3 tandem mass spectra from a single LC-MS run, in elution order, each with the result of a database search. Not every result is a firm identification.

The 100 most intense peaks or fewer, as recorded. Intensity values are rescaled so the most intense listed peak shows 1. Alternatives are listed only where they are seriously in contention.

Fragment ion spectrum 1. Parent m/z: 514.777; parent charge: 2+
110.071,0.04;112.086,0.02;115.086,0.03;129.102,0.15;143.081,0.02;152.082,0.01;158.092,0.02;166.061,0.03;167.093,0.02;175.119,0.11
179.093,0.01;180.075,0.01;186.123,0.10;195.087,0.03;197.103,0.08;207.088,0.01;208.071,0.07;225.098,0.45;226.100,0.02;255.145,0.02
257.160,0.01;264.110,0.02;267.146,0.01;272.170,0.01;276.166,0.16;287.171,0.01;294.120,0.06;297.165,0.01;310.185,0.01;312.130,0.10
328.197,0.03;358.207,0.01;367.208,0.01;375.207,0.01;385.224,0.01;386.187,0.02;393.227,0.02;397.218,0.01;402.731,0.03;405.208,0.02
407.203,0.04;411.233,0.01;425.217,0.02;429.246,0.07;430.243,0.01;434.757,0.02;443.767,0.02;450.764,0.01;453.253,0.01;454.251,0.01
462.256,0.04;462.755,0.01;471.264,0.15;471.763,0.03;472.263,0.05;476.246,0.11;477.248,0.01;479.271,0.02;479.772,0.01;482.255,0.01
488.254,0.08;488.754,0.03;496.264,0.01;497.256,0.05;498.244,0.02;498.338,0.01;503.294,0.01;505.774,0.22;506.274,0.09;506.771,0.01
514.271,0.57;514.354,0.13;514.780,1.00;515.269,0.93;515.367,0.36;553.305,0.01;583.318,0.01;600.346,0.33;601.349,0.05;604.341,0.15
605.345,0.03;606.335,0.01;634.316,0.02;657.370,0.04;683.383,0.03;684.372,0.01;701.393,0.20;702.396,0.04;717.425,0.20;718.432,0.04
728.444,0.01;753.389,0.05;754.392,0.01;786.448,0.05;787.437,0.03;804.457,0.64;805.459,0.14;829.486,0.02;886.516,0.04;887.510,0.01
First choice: SHSLKAETR (prob. 0.99)
Calculated mass: 1027.5411 Da
Bonds covered: 8 of 8
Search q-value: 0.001
Protein match: Large ribosomal subunit protein bL25 (rplY, B2UL21)
Fragment ions: imm(H) (110.07); imm(R-NH3) (112.09); y1-NH3 (158.09); y1 (175.12); a2 (197.10); b2-H2O (207.09); b2 (225.10); b2 isotope (226.10); y2 (276.17); b3-H2O (294.12); b3 (312.13); a4 (397.22); y7(2+) (402.73); y3 (405.21); b4-H2O (407.20); b4 (425.22); y8-H2O(2+) (462.26); y8-H2O(2+) isotope (462.76); y8(2+) (471.26); y8(2+) isotope (471.76); y4 (476.25); y4 isotope (477.25); parent-H2O(2+) (505.77); parent-H2O(2+) isotope (506.27); parent-H2O(2+) 2nd isotope (506.77); parent(2+) (514.78); b5 (553.31); y5 (604.34); y5 isotope (605.35); b6-H2O (606.34); y6 (717.43); y6 isotope (718.43); b7 (753.39); b7 isotope (754.39); y7-H2O (786.45); y7-NH3 (787.44); y7 (804.46); y7 isotope (805.46)

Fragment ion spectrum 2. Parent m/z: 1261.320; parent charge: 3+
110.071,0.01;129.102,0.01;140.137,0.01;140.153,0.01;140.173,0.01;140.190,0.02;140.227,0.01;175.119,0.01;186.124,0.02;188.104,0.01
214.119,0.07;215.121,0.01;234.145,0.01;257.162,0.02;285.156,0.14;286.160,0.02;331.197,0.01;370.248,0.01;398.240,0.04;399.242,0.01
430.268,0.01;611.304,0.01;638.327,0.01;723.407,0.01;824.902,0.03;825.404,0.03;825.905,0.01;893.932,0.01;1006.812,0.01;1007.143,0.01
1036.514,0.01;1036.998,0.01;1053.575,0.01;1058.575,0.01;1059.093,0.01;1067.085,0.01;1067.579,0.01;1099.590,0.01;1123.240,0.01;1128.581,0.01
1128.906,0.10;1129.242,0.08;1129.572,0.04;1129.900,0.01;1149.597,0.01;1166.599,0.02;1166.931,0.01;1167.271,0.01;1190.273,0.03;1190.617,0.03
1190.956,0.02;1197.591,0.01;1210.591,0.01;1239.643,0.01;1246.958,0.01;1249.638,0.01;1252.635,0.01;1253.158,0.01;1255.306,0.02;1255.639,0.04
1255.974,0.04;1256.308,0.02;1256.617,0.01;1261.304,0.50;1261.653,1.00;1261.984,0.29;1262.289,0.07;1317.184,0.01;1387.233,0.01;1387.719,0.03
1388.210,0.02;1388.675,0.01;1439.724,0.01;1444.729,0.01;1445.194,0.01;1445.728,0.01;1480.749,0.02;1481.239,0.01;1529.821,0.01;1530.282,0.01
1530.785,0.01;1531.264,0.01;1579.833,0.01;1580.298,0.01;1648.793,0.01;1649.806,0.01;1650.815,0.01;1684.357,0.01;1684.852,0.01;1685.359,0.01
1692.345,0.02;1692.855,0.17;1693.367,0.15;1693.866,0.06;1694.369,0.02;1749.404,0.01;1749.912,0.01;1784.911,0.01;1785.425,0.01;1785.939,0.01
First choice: NVAIPEVVADYIGRLVN[+0.9840]ATHPGESEASGGVKYGASPR (prob. 0.50)
Fragment ions: imm(H) (110.07); y1 (175.12); a2 (186.12); b2 (214.12); b2 isotope (215.12); a3 (257.16); b3 (285.16); b3 isotope (286.16); a4 (370.25); b4 (398.24); b4 isotope (399.24); internal-PEVVAD (611.30); b7 (723.41); y17(2+) (824.90); y17(2+) isotope (825.40); y17(2+) 2nd isotope (825.91); y21(2+) (1037.00); b20-H2O(2+) (1058.58); b20(2+) (1067.58); y12 (1149.60); y34(3+) (1166.60); y34(3+) isotope (1166.93); y34(3+) 2nd isotope (1167.27); y35(3+) (1190.27); y35(3+) isotope (1190.62); y35(3+) 2nd isotope (1190.96); y25(2+) (1249.64); b24(2+) (1252.64); parent-H2O(3+) (1255.31); parent-H2O(3+) isotope (1255.64); parent-H2O(3+) 2nd isotope (1255.97); parent-H2O(3+) 3rd isotope (1256.31); b25(2+) (1317.18); y27(2+) (1387.72); y27(2+) isotope (1388.21); b29-NH3(2+) (1444.73); y28(2+) (1445.19); y29(2+) (1480.75); y29(2+) isotope (1481.24); y30(2+) (1530.28); y30(2+) isotope (1530.79); y31(2+) (1579.83); y17 (1648.79); y17 isotope (1649.81); y17 2nd isotope (1650.82); y33-NH3(2+) (1684.36); y33-NH3(2+) isotope (1684.85); y33-NH3(2+) 2nd isotope (1685.36); y33(2+) (1692.86); y33(2+) isotope (1693.37); y33(2+) 2nd isotope (1693.87); y33(2+) 3rd isotope (1694.37); y34(2+) (1749.40); y34(2+) isotope (1749.91); y35(2+) (1784.91); y35(2+) isotope (1785.43); y35(2+) 2nd isotope (1785.94)

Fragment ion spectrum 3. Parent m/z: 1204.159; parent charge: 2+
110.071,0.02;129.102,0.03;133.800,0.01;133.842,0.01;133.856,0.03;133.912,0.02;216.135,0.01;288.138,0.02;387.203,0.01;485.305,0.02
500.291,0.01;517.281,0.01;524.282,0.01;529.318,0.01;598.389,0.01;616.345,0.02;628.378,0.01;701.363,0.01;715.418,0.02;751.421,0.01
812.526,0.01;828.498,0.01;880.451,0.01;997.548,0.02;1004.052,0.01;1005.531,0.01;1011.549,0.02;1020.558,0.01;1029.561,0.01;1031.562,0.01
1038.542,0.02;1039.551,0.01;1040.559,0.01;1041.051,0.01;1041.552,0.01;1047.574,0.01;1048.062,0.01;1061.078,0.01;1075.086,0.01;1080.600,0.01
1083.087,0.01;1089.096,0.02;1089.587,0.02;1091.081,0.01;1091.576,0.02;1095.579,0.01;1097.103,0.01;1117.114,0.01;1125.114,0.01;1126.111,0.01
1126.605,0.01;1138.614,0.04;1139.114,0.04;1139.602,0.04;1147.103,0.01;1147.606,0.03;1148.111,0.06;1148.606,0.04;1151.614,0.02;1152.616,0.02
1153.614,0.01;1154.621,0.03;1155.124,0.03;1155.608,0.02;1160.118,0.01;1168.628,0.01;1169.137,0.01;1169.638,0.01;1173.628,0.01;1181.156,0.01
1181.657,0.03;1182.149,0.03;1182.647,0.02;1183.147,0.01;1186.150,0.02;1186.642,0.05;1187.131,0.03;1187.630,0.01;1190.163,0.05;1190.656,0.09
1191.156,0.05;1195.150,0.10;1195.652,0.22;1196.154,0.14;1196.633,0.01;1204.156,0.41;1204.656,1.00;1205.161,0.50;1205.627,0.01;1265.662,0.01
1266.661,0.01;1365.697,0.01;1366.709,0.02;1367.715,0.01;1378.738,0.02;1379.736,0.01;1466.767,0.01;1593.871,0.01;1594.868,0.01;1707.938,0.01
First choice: IGVMVGSGIGGLGTLESQHATLLS[-18.0106]K (prob. 0.15); alternatively IGVMVGSGIGGLGTLESQHAT[-18.0106]LLSK (prob. 0.05); alternatively IGVMVGSGIGGLGTLES[-18.0106]QHATLLSK (prob. 0.05)
Fragment ions (first sequence): imm(H) (110.07); y1-H2O (129.10); y2 (216.14); internal-GVM (288.14); internal-GVMV (387.20); b5 (500.29); b8 (701.36); y21(2+) (1004.05); b13-H2O (1080.60); y10 (1095.58); y24-H2O(2+) (1138.61); y24-H2O(2+) isotope (1139.11); y24(2+) (1147.61); y24(2+) isotope (1148.11); y24(2+) 2nd isotope (1148.61); b14-H2O (1181.66); y11-H2O (1190.66); parent-H2O(2+) (1195.15); parent-NH3(2+) (1195.65); parent-NH3(2+) isotope (1196.15); parent(2+) (1204.16); parent(2+) isotope (1204.66); parent(2+) 2nd isotope (1205.16); y13 (1366.71); y13 isotope (1367.72); y16 (1593.87); y16 isotope (1594.87)

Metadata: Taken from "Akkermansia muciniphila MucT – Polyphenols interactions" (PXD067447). The sample was obtained from Akkermansia muciniphila ATCC BAA-835. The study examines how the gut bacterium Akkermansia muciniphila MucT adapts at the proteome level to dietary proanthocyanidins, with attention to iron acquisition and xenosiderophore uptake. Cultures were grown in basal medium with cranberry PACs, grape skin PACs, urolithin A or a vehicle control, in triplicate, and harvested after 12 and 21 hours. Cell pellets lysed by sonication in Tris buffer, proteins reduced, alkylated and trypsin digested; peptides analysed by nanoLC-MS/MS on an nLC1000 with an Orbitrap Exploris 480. Sample conditions: strain: MucT (ATCC BAA-835); material: cells; medium: basal medium; treatment: vehicle control; time: 21 h. The digesting enzyme was trypsin. These are HCD spectra acquired on Orbitrap Exploris 480.